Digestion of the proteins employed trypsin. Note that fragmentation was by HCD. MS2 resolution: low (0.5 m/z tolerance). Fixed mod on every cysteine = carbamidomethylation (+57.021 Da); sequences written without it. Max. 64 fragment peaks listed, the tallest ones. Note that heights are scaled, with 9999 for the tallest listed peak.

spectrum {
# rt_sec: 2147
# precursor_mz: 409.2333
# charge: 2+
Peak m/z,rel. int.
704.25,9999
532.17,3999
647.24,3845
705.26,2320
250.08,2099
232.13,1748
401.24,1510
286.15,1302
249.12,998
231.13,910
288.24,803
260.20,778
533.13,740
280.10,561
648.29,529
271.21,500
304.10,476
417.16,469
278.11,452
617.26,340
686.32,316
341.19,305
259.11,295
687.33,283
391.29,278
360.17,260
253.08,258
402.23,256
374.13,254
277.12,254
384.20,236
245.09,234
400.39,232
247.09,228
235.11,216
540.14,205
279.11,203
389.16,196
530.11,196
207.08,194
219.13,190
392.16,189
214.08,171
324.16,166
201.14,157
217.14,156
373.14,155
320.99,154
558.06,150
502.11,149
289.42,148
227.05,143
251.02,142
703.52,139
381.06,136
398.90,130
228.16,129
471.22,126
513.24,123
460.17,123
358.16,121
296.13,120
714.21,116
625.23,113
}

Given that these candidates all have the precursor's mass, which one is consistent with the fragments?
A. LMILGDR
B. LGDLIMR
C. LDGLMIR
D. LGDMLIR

D

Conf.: 0.90
Next best: IGDMLIR - 0.10
Peak assignments (best match):
ion	m/z
y2	288.24
y3	401.24
y4	532.17
y5	647.24
y6	704.25
b3	286.15
b4	417.16
y2-NH3	271.21
y3-NH3	384.20
y6-H2O	686.32
y3 M+1	402.23
y4 M+1	533.13
y5 M+1	648.29
y6 M+1	705.26